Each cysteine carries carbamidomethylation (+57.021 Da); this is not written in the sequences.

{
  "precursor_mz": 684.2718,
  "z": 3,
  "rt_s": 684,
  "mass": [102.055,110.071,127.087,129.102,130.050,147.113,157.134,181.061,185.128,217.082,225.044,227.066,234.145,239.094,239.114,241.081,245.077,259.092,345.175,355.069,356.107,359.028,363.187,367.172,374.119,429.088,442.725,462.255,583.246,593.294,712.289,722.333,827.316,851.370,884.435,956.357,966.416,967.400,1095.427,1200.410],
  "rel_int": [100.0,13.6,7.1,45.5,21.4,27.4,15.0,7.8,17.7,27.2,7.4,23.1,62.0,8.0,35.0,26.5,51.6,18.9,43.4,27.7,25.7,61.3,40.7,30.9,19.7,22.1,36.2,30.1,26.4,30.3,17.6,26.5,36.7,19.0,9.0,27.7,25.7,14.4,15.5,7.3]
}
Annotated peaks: y1 at 147.113, y2 at 234.145, y3 at 363.187, y4 at 462.255, y5 at 593.294, y6 at 722.333, b2 at 239.114, b3 at 367.172, b5 at 583.246, b6 at 712.289, b7 at 827.316, b8 at 956.357, y1-18 at 129.102, y3-18 at 345.175, internal SE at 217.082, internal ED-18 at 227.066, internal EE-18 at 241.081, internal ED at 245.077, internal EE at 259.092, internal EED-18 at 356.107, internal EED at 374.119, imm(E) at 102.055, imm(H) at 110.071
Call: THQSEEDEEDEEMVESK
Est. probability: 99%
Calculated mass: 2049.7957 Da
Error: -1.0 ppm
Source protein: Cytoplasmic dynein 1 intermediate chain 1 (DYNC1I1, O14576)
Residues: 176-192
Organism: Homo sapiens
Precursor neutral mass: 2049.794 Da

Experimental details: This sample is of Homo sapiens origin. Conditions of this sample: run type: fraction series; material: post-mortem brain tissue; clinical group: dementia; fraction: ERLIC fraction 19. The spectra were recorded with HCD fragmentation.